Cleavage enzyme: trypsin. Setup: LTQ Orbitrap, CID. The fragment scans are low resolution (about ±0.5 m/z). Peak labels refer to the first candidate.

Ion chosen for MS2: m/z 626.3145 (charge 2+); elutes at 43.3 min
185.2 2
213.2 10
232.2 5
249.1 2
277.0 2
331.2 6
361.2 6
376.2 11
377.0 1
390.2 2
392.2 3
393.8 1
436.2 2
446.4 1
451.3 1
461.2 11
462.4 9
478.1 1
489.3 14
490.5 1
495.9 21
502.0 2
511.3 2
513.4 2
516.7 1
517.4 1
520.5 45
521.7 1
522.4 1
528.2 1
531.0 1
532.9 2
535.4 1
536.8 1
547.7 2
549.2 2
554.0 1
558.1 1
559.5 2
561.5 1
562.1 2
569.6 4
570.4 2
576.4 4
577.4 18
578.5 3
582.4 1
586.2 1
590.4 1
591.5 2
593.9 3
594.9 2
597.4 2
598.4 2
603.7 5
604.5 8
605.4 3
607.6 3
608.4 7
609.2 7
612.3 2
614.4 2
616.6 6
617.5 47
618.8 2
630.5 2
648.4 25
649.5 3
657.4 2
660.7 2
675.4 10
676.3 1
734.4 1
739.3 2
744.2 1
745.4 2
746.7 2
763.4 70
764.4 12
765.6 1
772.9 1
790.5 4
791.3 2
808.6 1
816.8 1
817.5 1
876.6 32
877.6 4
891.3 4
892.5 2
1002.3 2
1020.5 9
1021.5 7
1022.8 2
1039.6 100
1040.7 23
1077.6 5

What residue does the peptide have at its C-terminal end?
R, that is, arginine.

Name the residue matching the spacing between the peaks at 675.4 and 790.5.
The gap comes to 115.1. The residue that fits is aspartate (D), residue mass 115.0.

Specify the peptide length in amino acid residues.
11 amino acid residues.

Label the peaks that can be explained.
y(3)	361.2
y(5)	577.4
y(6)	648.4
y(7)	763.4
b(4)	489.3
b(5)	604.5
b(6)	675.4
b(7)	790.5
b(8)	891.3
b(10)	1077.6
y(7)-H2O	745.4
b(6)-H2O	657.4
a(4)	461.2
a(5)	576.4
precursor-H2O 2+	617.5
b(4) isotope	490.5
y(5) isotope	578.5
b(5) isotope	605.4
y(6) isotope	649.5
b(6) isotope	676.3
y(7) isotope	764.4
b(7) isotope	791.3
b(8) isotope	892.5

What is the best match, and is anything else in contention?
IFEVDADTVSR
Confidence: 99%

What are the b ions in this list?
b4, b5, b6, b7, b8 and b10.

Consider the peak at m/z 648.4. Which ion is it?
m/z 648.4 is assigned as y(6), that is, the last 6 residues (ADTVSR), charge 1+.

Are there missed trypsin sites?
None.

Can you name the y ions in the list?
y3, y5, y6 and y7.